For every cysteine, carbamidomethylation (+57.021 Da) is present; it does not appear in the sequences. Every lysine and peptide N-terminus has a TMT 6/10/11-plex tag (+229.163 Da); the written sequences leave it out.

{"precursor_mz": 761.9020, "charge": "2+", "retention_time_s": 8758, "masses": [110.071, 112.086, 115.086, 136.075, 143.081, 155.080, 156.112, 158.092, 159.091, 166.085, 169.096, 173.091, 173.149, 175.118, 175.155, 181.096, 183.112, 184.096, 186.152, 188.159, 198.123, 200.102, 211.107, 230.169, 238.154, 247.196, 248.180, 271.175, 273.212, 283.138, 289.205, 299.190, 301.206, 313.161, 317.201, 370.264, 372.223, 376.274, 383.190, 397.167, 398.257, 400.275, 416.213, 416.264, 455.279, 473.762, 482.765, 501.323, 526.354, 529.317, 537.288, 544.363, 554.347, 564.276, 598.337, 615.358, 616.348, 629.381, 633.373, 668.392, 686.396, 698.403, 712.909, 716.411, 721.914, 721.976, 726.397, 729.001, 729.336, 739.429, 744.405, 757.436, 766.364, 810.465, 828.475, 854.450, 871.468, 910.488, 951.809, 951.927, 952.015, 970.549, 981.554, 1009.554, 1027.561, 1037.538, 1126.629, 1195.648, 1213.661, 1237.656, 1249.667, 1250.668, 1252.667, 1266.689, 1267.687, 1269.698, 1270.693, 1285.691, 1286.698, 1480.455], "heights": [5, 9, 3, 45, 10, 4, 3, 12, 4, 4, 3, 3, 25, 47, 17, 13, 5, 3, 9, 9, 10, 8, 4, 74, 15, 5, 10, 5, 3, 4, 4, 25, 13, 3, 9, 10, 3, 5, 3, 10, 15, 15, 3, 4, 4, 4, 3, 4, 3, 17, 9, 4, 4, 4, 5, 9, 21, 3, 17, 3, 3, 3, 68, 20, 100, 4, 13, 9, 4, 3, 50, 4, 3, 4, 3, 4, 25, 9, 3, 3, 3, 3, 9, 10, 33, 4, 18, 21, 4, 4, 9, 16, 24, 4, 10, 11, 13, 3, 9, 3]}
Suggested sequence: S(+79.97)VGVGGAAAQQLR
Estimated probability: 0.99
Other candidates: none close
Elemental formula: C58[13C]4H109N19[15N]O22P | Protein: Uncharacterized protein (CHLRE_13g563006v5, A0A2K3CZ20) | Location: 147-159 | Organism: Chlamydomonas reinhardtii | Neutral mass: 1521.789 Da
Fragment annotation: 175.118: y1; 416.264: y3; 615.358: y5; 686.396: y6; 757.436: y7; 871.468: y9; 970.549: y10; 1027.561: y11; 1126.629: y12; 397.167: b1; 766.364: b6; 158.092: y1-17; 271.175: y2-17; 598.337: y5-17; 854.450: y9-17; 398.257: b2-98; 455.279: b3-98; 554.347: b4-98; 668.392: b6-98; 739.429: b7-98; 810.465: b8-98; 1009.554: b10-98; 712.909: parent-98(2+); 200.102: internal GAA; 112.086: imm(R-17); 230.169: intact tag

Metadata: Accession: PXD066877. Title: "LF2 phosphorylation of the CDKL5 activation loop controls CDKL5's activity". Sample species: Chlamydomonas reinhardtii. Flagella proteins separated by SDS-PAGE, in-gel trypsin digestion, TMT 6-plex labelling, high-pH reversed-phase fractionation (8 fractions) or Fe-NTA phosphopeptide enrichment; nanoLC C18 on Q Exactive Plus or Orbitrap Fusion. Conditions of this sample: method: TMT 6-plex, Q Exactive Plus. Digestion: trypsin. Fragmented using HCD.